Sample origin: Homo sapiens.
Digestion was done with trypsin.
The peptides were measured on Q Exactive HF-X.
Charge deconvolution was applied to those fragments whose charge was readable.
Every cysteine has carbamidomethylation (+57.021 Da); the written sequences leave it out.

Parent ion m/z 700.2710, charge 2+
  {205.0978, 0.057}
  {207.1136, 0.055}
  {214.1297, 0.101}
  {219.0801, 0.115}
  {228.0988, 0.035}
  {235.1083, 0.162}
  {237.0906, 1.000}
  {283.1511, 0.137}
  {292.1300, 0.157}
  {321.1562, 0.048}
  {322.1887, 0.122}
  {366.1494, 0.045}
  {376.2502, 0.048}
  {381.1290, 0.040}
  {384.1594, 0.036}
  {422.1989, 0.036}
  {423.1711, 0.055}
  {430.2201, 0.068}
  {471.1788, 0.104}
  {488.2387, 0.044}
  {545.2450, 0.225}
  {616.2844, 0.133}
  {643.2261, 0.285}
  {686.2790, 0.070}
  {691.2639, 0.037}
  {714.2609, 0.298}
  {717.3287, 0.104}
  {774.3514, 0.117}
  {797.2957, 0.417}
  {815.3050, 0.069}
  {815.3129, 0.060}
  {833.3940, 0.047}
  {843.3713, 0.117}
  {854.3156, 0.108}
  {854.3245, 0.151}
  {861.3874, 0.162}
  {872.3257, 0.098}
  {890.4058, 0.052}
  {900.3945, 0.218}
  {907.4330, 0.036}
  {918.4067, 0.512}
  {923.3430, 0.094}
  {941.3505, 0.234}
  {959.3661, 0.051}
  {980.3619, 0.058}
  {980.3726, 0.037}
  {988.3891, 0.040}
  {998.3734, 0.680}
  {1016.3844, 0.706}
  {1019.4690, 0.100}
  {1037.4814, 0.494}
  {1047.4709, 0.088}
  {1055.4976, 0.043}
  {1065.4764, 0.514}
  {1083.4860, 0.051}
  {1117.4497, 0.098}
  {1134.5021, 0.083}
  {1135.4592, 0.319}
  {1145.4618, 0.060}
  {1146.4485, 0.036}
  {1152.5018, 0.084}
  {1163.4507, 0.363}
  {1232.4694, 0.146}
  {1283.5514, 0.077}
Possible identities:
- HFCT(ph)NPDSVDK - 0.85
- HFCTNPDS(ph)VDK - 0.05
The site of the modification is ambiguous.
PTMs: phosphorylation on T4 | Elemental formula: C55H83N16O23PS | Precursor error: -0.1 ppm | Share of listed intensity explained: 6% | Source protein: Ferroxidase HEPHL1 (HEPHL1, Q6MZM0) | Species: Homo sapiens | Measured neutral mass: 1398.527 Da
Interpreted peaks under the best match: 471.1788 [b8-H3PO4++] | 691.2639 [p-H2O++] | 774.3514 [y7] | 854.3245 [b7-H3PO4] | 941.3505 [b8-H3PO4]